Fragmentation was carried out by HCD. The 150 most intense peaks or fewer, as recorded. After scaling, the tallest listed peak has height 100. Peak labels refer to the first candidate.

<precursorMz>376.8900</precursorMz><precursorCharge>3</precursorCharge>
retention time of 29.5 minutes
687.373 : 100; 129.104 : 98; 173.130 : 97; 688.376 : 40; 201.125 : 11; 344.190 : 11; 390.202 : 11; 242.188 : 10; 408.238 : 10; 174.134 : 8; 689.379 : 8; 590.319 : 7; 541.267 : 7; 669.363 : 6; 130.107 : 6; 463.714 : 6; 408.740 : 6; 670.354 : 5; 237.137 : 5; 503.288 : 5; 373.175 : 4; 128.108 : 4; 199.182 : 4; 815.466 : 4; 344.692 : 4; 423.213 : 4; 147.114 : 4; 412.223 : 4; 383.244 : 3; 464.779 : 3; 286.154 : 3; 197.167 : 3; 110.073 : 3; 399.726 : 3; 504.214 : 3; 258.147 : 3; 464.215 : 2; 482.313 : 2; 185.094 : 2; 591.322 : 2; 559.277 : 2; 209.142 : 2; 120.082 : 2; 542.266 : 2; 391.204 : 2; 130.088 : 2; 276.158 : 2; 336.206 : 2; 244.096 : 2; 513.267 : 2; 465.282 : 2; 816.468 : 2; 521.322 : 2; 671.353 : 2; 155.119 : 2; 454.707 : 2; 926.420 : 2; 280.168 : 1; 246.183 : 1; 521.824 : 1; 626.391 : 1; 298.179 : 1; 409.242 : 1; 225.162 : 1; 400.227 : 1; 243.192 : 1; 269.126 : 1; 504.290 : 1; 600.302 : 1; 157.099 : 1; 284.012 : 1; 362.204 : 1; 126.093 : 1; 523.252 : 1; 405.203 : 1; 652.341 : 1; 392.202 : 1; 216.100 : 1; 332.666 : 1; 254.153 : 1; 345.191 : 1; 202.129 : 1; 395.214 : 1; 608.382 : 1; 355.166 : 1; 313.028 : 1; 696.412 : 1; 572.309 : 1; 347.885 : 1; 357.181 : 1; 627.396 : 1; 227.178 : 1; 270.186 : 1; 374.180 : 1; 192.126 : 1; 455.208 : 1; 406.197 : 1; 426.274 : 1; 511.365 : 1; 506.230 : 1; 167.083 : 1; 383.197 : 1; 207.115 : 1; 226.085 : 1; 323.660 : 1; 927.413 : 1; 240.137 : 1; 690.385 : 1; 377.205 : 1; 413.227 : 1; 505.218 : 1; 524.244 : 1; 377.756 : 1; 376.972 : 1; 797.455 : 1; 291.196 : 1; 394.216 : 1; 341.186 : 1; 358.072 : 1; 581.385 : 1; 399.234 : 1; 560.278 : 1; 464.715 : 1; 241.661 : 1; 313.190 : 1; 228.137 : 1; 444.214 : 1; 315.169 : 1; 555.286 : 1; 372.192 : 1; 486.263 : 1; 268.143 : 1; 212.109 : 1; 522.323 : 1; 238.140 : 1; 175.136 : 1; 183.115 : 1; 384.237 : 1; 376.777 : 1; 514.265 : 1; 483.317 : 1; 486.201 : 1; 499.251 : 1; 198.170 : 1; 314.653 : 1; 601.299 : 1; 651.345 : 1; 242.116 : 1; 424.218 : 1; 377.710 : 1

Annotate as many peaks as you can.
147.114	y1
276.158	y2
390.202	y3
503.288	y4
590.319	y5
687.373	y6
344.190	y6^2
815.466	y7
408.238	y7^2
464.779	y8^2
521.322	y9^2
347.885	y9^3
201.125	b2
270.186	b5^2
626.391	b6
129.104	y1-H2O
130.088	y1-NH3
258.147	y2-H2O
372.192	y3-H2O
373.175	y3-NH3
486.263	y4-NH3
572.309	y5-H2O
669.363	y6-H2O
797.455	y7-H2O
399.234	y7-H2O^2
399.726	y7-NH3^2
183.115	b2-H2O
608.382	b6-H2O
173.130	a2
157.099	internal-PS-CO
167.083	internal-PS-H2O
185.094	internal-PS
199.182	internal-LI-CO
216.100	internal-NE-CO
226.085	internal-NE-H2O
227.178	internal-LI
228.137	internal-IN
242.188	internal-IK
244.096	internal-NE
280.168	internal-PSI-H2O
298.179	internal-PSI
313.190	internal-KPS
315.169	internal-SIN
357.181	internal-INE
412.223	internal-PSIN
426.274	internal-IKPS
444.214	internal-SINE
541.267	internal-PSINE
130.107	y1-H2O+i
174.134	a2+i
175.136	a2+2i
202.129	b2+i
243.192	internal-IK+i
344.692	y6^2+i
345.191	y6^2+2i
374.180	y3-NH3+i
391.204	y3+i
400.227	y7-NH3^2+i
408.740	y7^2+i
409.242	y7^2+2i
413.227	internal-PSIN+i
465.282	y8^2+i
504.290	y4+i
521.824	y9^2+i
522.323	y9^2+2i
542.266	internal-PSINE+i
591.322	y5+i
627.396	b6+i
688.376	y6+i
689.379	y6+2i
690.385	y6+3i
816.468	y7+i

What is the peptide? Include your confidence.
SLIKPSINEK 90%